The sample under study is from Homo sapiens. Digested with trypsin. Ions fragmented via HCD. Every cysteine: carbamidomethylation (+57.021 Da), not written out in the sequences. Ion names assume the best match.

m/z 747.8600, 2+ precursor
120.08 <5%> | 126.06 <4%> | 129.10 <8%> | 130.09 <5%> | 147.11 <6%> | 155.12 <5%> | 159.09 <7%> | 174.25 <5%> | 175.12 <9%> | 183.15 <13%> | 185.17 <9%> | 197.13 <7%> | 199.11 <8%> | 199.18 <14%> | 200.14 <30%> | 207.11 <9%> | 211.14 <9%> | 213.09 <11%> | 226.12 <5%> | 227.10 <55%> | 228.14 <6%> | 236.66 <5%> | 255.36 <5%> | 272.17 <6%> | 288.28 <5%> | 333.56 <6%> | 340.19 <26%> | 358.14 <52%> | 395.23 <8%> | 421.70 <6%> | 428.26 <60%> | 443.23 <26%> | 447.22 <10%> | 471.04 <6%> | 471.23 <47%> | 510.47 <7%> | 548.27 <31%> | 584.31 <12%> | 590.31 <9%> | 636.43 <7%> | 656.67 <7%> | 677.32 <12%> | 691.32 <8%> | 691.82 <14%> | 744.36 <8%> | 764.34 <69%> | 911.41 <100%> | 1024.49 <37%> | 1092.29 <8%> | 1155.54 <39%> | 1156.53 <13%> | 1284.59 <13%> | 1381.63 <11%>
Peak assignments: y1 147.11, y5 447.22, y6 548.27, y7 677.32, y8 764.34, y9 911.41, y10 1024.49, y11 1155.54, y12 1284.59, y13 1381.63, y13²⁺ 691.32, b2 211.14, b3 340.19, b4 471.23, b5 584.31, y1-H2O 129.10, y1-NH3 130.09, a2 183.15, a4 443.23, int PE-CO 199.11, int PE 227.10, int PEM 358.14, imm(F) 120.08
Candidates, best first:
1) IPEMLFSETGGGEK, almost certain
Modifications: none
Elemental formula: C65H103N15O23S
Precursor mass error: -1.2 ppm
Share of listed intensity explained: 67%
Cleavages seen: 10 of 13
Protein's organism: Homo sapiens
Order not shown by the fragments: G10-E13